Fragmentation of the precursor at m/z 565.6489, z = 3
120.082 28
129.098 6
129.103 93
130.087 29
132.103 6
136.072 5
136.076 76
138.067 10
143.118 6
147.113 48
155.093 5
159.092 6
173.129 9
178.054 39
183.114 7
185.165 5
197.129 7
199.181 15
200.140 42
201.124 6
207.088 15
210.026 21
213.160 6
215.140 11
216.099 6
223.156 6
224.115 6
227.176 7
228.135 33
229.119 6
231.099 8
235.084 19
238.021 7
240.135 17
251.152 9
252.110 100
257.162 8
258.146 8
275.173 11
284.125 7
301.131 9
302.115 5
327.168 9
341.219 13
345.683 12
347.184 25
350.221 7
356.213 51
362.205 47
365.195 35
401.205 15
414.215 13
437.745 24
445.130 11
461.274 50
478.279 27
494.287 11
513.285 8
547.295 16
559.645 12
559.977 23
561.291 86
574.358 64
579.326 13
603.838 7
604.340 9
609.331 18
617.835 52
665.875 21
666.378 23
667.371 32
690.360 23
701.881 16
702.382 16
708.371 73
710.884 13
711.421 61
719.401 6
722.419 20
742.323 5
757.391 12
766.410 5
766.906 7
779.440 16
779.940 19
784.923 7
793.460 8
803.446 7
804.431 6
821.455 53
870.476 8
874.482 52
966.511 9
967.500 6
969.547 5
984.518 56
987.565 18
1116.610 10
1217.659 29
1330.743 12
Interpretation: HNILTEIYHIVSQK
Match probability: 99%
Modifications: none
Formula: C77H123N21O22
Matched intensity: 85%
Cleavages seen: 13 of 13
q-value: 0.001
Termini: one end was not made by the enzyme
Peak annotations: b2 = 252.110, y1-H2O = 129.103, b9^2+ = 561.291, Imm-Y = 136.076, b6 = 708.371, y5 = 574.358, y6 = 711.421, b8 = 984.518, b7 = 821.455, b10^2+ = 617.835, y7 = 874.482, y6^2+ = 356.213, y4 = 461.274, y1 = 147.113, y3 = 362.205, int(NI-CO) = 200.140, b3 = 365.195, int(NI) = 228.135, b11^2+ = 667.371, y10 = 1217.659, y1-NH3 = 130.087, b4 = 478.279, b3-H2O = 347.184, y7^2+ = 437.745, y11^2+ M+1 = 666.378, prec-NH3^3+ = 559.977, b6-H2O = 690.360, y11^2+ = 665.875, y12^2+ = 722.419, b2-NH3 = 235.084, y13^2+ M+1 = 779.940, y10^2+ = 609.331, y8 = 987.565, b12-H2O^2+ M+1 = 702.382, b12-H2O^2+ = 701.881, y13^2+ = 779.440, int(IL-CO) = 199.181, int(NIL) = 341.219, b12^2+ = 710.884, int(IYH) = 414.215, b5 = 579.326, b6-H2O^2+ = 345.683, y11 = 1330.743, prec-H2O^3+ = 559.645, y8^2+ = 494.287, y2 = 275.173, int(LT) = 215.140, y9 = 1116.610, b8-H2O = 966.511, int(YH) = 301.131, int(HI) = 251.152, y2-H2O = 257.162, int(YHIV) = 513.285, y2-NH3 = 258.146, a7 = 793.460, int(TE) = 231.099, b13-NH3^2+ M+1 = 766.906, int(HIV) = 350.221, b7-H2O = 803.446, int(IL) = 227.176, int(LT-H2O) = 197.129, int(HI-CO) = 223.156, b7-NH3 = 804.431, int(SQ) = 216.099, b8-NH3 = 967.500, a2 = 224.115, int(IV) = 213.160, int(IV-CO) = 185.165, y8-H2O = 969.547, b13-NH3^2+ = 766.410

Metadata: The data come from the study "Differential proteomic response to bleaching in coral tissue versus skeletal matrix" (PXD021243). The sample: organism: Montipora capitata; material: skeletal matrix; treatment: non-bleached. Protease used: trypsin. Acquisition details: instrument Q Exactive, fragmentation HCD.